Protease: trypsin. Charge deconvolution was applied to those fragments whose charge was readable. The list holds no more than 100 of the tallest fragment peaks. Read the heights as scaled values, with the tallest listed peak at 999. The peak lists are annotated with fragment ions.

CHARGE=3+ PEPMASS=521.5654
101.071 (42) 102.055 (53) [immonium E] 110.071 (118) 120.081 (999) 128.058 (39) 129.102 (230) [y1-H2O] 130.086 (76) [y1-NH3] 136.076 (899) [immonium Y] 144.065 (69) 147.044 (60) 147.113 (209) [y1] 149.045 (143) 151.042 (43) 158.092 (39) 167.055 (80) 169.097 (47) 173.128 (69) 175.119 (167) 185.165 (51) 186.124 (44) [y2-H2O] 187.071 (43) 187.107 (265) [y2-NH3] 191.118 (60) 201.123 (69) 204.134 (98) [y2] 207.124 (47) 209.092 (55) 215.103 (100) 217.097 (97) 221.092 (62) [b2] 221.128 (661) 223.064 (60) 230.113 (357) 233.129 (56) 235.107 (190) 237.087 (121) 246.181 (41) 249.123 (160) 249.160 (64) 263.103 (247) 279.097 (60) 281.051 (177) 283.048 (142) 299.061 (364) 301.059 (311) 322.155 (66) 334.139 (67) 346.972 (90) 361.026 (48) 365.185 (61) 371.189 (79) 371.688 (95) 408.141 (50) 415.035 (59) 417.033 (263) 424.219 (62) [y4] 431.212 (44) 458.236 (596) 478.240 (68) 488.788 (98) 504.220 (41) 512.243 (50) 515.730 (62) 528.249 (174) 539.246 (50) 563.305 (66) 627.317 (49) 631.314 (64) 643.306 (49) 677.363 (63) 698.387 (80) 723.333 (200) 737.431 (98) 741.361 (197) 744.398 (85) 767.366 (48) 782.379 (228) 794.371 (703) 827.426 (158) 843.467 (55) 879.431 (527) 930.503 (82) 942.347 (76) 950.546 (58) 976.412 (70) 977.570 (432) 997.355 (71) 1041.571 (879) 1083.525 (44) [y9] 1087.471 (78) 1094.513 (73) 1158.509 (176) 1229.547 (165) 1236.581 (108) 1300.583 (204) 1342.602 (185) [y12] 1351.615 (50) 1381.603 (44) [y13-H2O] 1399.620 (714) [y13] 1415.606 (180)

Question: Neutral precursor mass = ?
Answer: 1561.674 Da [(m/z − 1.00728) × 3].

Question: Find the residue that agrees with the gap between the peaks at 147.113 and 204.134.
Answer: Subtraction gives 57.021, which matches the residue mass of glycine (G) (57.021).

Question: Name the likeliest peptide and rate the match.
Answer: YGGSDRYPENGYGK
Posterior probability: 0.98